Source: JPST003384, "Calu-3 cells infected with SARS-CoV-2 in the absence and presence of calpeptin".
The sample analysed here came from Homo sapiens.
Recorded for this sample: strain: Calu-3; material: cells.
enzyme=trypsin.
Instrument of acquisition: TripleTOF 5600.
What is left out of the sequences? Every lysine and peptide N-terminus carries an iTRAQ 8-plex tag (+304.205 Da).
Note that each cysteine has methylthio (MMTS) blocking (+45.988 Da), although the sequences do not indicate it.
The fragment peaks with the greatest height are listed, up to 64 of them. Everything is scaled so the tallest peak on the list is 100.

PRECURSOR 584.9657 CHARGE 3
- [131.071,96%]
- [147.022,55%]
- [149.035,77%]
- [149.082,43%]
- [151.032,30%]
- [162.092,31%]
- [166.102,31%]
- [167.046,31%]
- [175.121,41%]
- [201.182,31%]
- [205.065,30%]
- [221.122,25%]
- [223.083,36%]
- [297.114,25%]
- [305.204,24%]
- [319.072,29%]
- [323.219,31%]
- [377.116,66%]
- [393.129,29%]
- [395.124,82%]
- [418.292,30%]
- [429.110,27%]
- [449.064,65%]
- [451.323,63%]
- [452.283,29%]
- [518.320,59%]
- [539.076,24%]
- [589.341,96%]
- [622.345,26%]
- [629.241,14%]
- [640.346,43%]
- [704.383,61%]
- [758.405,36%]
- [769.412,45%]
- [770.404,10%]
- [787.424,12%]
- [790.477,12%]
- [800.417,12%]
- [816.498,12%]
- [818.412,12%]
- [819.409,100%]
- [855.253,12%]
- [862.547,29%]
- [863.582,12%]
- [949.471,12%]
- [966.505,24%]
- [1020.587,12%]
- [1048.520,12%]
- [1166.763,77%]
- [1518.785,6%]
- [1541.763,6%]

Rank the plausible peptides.
FSTFFDDAPVFR
Probability: 0.99

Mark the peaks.
- 175.121: y1
- 452.283: b1
- 518.320: y4
- 589.341: y5
- 622.345: b3-H2O
- 704.383: y6
- 769.412: b4-H2O
- 787.424: b4
- 819.409: y7

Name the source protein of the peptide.
Pre-mRNA-splicing factor ATP-dependent RNA helicase DHX16 (DHX16, O60231), residues 560 to 571.

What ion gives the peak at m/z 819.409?
m/z 819.409 corresponds to y7, i.e. the last 7 residues (DDAPVFR), charge 1+.

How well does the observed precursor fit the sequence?
Theory gives m/z 584.9681; the error is then -4.2 ppm.